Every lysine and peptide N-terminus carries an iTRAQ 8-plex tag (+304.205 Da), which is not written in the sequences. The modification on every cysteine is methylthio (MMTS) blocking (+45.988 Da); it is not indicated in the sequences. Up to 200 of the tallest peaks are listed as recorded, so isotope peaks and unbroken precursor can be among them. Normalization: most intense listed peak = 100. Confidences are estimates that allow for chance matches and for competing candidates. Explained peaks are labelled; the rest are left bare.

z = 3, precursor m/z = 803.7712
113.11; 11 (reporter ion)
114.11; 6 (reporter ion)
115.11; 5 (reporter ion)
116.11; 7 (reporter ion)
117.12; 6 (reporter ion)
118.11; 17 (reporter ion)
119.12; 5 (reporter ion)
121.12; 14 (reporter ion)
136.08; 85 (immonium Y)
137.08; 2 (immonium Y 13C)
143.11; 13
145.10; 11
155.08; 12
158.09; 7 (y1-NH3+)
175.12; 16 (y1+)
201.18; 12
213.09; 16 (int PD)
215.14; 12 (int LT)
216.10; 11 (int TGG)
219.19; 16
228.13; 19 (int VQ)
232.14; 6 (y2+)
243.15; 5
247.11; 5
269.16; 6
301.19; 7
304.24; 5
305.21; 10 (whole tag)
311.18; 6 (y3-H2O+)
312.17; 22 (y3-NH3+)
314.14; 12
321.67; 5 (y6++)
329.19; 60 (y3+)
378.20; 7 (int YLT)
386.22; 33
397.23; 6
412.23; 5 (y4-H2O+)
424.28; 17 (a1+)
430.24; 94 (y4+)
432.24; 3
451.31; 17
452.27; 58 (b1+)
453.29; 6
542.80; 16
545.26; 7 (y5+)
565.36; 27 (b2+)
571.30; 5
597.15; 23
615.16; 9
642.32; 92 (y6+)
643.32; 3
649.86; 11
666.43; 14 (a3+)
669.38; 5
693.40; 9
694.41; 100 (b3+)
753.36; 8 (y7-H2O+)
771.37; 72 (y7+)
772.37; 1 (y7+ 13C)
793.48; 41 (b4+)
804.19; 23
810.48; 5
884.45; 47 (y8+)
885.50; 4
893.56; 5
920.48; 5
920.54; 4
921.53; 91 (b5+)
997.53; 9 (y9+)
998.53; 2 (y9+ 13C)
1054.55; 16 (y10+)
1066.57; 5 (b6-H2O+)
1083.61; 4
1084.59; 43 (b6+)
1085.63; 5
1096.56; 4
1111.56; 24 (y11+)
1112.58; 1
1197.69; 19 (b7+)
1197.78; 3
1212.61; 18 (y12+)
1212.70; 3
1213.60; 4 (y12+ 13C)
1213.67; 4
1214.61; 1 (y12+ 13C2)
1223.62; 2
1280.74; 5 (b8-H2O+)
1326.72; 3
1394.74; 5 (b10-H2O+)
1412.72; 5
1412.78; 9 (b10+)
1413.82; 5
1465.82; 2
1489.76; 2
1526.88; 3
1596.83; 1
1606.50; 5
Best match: FLEVQYLTGGLIEPDTPGR
ID confidence: 0.99
Molecular formula: C103[13C]7H173N26[15N]O33
Error: +1.0 ppm
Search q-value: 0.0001
Observed mass: 2408.292 Da

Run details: The sample was obtained from Homo sapiens. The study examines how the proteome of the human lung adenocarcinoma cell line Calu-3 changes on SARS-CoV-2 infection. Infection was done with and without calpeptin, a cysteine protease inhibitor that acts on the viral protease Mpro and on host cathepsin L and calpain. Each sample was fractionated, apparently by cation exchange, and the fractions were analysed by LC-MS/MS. Conditions of this sample: strain: Calu-3; material: cells. The peptides come from proteins digested with trypsin. Analysis was carried out on TripleTOF 5600.